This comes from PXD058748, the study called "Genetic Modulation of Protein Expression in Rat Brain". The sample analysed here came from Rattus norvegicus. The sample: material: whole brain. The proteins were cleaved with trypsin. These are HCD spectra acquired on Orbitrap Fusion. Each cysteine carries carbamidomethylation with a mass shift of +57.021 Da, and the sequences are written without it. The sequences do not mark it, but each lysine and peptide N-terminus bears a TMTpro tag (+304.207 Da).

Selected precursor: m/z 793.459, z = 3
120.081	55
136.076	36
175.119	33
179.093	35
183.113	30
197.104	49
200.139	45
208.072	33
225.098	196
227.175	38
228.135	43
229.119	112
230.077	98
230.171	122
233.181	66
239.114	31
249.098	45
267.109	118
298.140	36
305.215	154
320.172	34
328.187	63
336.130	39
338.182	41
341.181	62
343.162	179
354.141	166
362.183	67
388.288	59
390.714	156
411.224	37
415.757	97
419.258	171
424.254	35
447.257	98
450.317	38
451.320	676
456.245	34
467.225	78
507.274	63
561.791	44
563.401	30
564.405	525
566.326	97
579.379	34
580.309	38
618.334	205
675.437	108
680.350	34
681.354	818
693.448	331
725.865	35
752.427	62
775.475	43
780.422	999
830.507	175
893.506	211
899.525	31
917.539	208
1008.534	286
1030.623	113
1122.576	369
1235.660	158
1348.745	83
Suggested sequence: NFDVIDNLIISHELK
ID confidence: secure, 99%
Mods: only the fixed ones; Formula: C96[13C]14H178N22[15N]4O31; Theoretical neutral mass: 2377.3502 Da; Intensity explained: 83%; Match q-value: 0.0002; Neutral mass: 2377.355 Da
Peaks accounted for:
120.081 imm F
197.104 SH-CO internal
200.139 NL-CO internal
225.098 SH internal
227.175 LI internal
228.135 NL internal
229.119 ID internal
230.077 DN internal
239.114 HE-CO internal
249.098 HE-H2O internal
267.109 HE internal
305.215 cleaved tag
320.172 ISH-H2O internal
328.187 DVI internal
336.130 SHE-H2O internal
338.182 ISH internal
343.162 IDN internal
354.141 SHE internal
415.757 y4++
419.258 b1
451.320 y1
456.245 IDNL internal
467.225 ISHE internal
564.405 y2
566.326 b2
675.437 y3-H2O
681.354 b3
693.448 y3
752.427 a4
780.422 b4
830.507 y4
893.506 b5
899.525 y5-H2O
917.539 y5
1008.534 b6
1030.623 y6
1122.576 b7
1235.660 b8
1348.745 b9